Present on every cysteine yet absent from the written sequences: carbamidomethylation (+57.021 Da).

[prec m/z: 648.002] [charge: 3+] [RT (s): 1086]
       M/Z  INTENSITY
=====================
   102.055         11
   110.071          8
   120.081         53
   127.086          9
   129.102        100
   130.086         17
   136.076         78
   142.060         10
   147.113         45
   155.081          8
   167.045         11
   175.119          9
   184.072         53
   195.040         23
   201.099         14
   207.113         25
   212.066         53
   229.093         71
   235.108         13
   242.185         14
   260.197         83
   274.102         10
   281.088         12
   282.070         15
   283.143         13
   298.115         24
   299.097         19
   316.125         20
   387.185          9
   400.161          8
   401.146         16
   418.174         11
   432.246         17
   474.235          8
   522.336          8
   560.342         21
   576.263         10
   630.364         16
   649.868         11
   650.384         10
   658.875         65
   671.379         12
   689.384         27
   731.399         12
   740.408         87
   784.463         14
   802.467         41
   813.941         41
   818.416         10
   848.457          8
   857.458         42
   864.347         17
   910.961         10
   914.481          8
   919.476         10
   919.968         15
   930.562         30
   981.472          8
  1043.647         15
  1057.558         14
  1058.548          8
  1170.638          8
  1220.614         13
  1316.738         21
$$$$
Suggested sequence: NNSFYGSELKIEKGDLK [confident]
Monoisotopic mass: 1940.9844 Da | Matched intensity: 76% | Cleavages seen: 14 of 16 | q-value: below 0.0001 | Neutral mass: 1940.984 Da
Labelled peaks: {"102.055": "imm(E)", "120.081": "imm(F)", "129.102": "y1-H2O", "130.086": "y1-NH3", "136.076": "imm(Y)", "147.113": "y1", "201.099": "a2", "207.113": "int(SF-CO)", "212.066": "b2-NH3", "229.093": "b2", "235.108": "int(SF)", "242.185": "y2-H2O", "260.197": "y2", "274.102": "int(GSE)", "298.115": "b3-H2O", "299.097": "b3-NH3", "316.125": "b3", "387.185": "int(GSEL)", "432.246": "y4", "560.342": "y5", "630.364": "y11 2+", "649.868": "y12-H2O 2+", "658.875": "y12 2+", "671.379": "y6-H2O", "689.384": "y6", "731.399": "y13-H2O 2+", "740.408": "y13 2+", "784.463": "y7-H2O", "802.467": "y7", "813.941": "y14 2+", "848.457": "y15-H2O 2+", "857.458": "y15 2+", "914.481": "y16 2+", "930.562": "y8", "1043.647": "y9", "1316.738": "y12"}

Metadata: Protein cleavage by trypsin. Instrument | Orbitrap Exploris 480.